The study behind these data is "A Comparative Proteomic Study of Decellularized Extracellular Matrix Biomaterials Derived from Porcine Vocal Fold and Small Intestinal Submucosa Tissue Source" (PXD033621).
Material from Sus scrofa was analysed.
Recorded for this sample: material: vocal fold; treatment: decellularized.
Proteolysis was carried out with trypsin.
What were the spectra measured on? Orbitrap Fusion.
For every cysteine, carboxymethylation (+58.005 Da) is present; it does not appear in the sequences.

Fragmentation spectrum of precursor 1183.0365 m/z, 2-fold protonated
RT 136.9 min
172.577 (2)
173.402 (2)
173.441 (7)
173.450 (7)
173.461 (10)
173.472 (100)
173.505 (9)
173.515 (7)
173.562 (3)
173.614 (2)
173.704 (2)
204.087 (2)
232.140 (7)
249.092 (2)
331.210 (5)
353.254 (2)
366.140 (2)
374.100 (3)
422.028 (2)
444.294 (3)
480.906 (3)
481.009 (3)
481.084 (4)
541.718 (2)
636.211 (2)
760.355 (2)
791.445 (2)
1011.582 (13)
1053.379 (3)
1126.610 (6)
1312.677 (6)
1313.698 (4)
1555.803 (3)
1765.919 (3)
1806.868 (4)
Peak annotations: 232.140 [y2+ +GR]; 331.210 [y3+ +V]; 444.294 [y4+ +I]; 1011.582 [y9+]; 1126.610 [y10+ +D]; 1312.677 [y11+ +W]; 374.100 [b3+ +DCP]; 1053.379 [b9+]
Putative peptide: DCPVSSYNEWDPLEEVIVGR (confidence 90%)
Modified residues: only the fixed ones
Calculated mass: 2364.0580 Da
Error: +0.2 ppm
Intensity explained: 19%
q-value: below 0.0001
Taxon: Sus scrofa
Measured neutral mass: 2364.058 Da
Order not shown by the fragments: D1-P3, V4-E9, P12-V16, G19-R20